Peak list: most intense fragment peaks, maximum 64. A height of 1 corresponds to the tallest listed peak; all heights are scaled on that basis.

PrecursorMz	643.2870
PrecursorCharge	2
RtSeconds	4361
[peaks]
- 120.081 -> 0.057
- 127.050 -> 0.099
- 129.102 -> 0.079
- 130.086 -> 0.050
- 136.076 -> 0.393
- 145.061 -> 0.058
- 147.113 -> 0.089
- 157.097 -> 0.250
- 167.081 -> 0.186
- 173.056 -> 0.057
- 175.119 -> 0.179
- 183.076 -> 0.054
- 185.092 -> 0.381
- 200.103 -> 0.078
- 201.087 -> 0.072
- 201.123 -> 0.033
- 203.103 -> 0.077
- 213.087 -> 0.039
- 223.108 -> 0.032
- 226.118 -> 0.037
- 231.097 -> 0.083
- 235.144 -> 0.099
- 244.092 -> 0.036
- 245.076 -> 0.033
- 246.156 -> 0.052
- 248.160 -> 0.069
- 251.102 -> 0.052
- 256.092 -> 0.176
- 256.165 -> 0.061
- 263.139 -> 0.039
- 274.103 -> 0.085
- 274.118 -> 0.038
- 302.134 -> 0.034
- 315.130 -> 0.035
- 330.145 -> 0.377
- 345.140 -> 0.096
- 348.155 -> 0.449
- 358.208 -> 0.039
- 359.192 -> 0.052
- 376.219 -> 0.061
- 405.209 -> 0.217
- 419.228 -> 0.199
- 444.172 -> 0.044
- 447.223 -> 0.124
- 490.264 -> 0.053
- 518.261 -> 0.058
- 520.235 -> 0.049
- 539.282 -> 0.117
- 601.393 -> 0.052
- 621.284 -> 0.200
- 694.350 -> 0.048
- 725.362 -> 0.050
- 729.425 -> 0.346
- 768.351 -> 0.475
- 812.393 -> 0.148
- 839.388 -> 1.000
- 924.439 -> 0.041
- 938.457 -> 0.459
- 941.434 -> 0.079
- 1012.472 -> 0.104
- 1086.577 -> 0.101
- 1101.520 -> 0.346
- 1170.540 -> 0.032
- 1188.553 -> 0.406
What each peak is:
147.113: y1 +K
248.160: y2 +T
376.219: y3 +Q
539.282: y4 +Y
725.362: y5 +W
812.393: y6 +S
941.434: y7 +E
1012.472: y8 +A
145.061: b1 +(carb)-T
274.103: b2 +E
345.140: b3 +A
129.102: y1-H2O
130.086: y1-NH3
358.208: y3-H2O
359.192: y3-NH3
256.092: b2-H2O
136.076: imm. Y
Plausible peptides:
1. (carb)-TEAESWYQTK	90%
Modified residues: carbamylation on the N-terminus
Formula: C56H80N14O21
Theoretical neutral mass: 1284.5622 Da
Precursor error: -2.2 ppm
Share of listed intensity explained: 19%
Cleavages seen: 9 of 9
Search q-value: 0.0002
Neutral mass: 1284.559 Da
Order not fixed by the main ion series: none

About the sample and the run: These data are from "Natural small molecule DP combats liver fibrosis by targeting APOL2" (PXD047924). Species of origin: Homo sapiens. The sample: strain: LX-2; material: hepatic stellate cells (live-cell labeling); comparison: 20 µM DP-PT probe versus 20 µM DP-PT probe plus 100 µM DP. The protein sample was treated with trypsin for digestion. MS instrument: Q Exactive | fragmentation: HCD.